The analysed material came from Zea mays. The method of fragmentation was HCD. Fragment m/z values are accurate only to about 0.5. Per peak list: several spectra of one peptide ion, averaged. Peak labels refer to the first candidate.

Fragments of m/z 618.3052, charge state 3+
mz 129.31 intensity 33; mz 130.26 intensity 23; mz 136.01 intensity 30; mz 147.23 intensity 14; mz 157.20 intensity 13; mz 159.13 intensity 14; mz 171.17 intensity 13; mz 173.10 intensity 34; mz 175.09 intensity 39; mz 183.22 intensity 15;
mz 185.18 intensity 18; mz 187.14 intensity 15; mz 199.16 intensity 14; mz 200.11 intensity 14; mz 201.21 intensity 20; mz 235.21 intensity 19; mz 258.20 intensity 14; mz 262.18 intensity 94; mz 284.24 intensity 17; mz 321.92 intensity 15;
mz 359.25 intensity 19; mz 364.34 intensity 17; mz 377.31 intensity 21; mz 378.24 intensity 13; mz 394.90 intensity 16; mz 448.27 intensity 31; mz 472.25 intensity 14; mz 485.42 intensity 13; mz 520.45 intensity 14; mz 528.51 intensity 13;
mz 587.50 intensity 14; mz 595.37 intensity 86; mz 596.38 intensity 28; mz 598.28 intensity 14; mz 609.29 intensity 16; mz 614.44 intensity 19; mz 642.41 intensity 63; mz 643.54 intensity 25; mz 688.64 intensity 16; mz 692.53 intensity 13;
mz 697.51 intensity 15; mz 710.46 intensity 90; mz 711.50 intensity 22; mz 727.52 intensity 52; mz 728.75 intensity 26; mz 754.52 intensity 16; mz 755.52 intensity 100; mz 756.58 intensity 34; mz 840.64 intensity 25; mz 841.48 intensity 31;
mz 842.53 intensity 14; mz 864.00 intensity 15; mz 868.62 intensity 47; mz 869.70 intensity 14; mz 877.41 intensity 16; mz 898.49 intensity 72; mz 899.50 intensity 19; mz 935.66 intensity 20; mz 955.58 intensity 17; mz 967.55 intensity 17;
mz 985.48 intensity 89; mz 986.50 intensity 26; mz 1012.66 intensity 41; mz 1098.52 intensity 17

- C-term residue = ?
  Residue: arginine (R).

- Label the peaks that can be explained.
  262.18 = y2 +SR; 377.31 = y3 +D; 448.27 = y4 +A; 595.37 = y5 +F; 710.46 = y6 +D; 841.48 = y7 +M; 898.49 = y8 +G; 985.48 = y9 +S; 1098.52 = y10 +L; 359.25 = b3 +TTR; 642.41 = b5 +PW; 321.92 = b5++; 755.52 = b6 +I; 868.62 = b7 +L; 955.58 = b8 +S; 1012.66 = b9 +G; 157.20 = y1-H2O; 185.18 = b2-H2O; 614.44 = a5; 727.52 = a6; 175.09 = y1 or a2; 159.13 = Imm-W; 596.38 = y5 isotope; 643.54 = b5 isotope; 711.50 = y6 isotope; 756.58 = b6 isotope; 842.53 = y7 isotope; 869.70 = b7 isotope; 899.50 = y8 isotope; 986.50 = y9 isotope

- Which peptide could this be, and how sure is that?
  TTRPWILSGMDFADSR (99%)

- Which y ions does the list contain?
  y2, y3, y4, y5, y6, y7, y8, y9 and y10.

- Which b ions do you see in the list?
  b3, b5, b6, b7, b8 and b9.

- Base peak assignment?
  m/z 755.52 is assigned as b6, that is, the first 6 residues (TTRPWI), charge 1+.